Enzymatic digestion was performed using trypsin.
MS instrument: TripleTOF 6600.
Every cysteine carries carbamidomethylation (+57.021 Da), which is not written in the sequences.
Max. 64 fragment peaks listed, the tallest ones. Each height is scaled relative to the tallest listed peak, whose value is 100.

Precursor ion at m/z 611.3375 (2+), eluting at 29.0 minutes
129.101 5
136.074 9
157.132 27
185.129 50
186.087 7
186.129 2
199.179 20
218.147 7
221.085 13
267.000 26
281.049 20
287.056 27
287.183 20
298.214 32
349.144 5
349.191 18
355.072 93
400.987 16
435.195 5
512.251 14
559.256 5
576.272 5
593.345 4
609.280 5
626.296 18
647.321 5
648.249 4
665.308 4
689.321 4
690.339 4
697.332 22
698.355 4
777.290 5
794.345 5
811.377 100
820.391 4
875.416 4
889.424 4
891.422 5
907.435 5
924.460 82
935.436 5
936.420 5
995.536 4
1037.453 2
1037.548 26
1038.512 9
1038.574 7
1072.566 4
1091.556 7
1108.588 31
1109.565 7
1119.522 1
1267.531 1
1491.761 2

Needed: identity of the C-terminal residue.
Lysine, symbol K.

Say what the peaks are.
y2 +AK	218.147
y3 +M	349.191
y4 +Y	512.251
y5 +N	626.296
y6 +A	697.332
y7 +N	811.377
y8 +L	924.460
y9 +I	1037.548
y10 +A	1108.588
b2 +IA	185.129
b3 +I	298.214
y1-H2O	129.101
y5-NH3	609.280
y7-NH3	794.345
y8-NH3	907.435
y10-NH3	1091.556
a2	157.132
internal-NA	186.087
Imm-Y	136.074

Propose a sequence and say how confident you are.
IAILNANYMAK [high, 99%]

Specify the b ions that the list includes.
b2 and b3.

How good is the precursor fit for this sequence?
Using the theoretical m/z of 611.3366, one obtains an error of +1.4 ppm.

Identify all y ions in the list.
y2, y3, y4, y5, y6, y7, y8, y9 and y10.

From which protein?
Glycine cleavage system P protein (LOC101506313, A0A1S3E6U3), residues 874 to 884; the same sequence is also encoded elsewhere (other genes: 1).